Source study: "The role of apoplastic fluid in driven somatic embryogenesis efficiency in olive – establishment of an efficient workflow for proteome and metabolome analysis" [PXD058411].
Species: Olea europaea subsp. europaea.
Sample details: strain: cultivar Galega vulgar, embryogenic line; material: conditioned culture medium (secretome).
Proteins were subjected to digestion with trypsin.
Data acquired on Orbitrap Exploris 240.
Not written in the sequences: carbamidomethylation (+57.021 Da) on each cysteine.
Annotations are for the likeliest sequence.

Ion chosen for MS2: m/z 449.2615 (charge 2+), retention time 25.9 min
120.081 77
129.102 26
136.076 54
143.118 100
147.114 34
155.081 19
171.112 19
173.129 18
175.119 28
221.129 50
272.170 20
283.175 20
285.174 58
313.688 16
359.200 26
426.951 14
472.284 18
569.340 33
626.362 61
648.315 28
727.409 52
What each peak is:
175.119 → y1 +R
272.170 → y2 +P
359.200 → y3 +S
472.284 → y4 +L
569.340 → y5 +P
285.174 → y5^2
313.688 → y6^2 +G
727.409 → y7 +T
171.112 → b2 +GL
626.362 → b7
143.118 → a2
155.081 → int. GP
Putative peptide: GLTGPLSPR (confidence 0.99)
Formula: C39H68N12O12 | Monoisotopic mass: 896.5080 Da | Mass error: +0.5 ppm | Intensity explained: 58% | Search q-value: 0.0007 | Residues the ladder does not order: G1-L2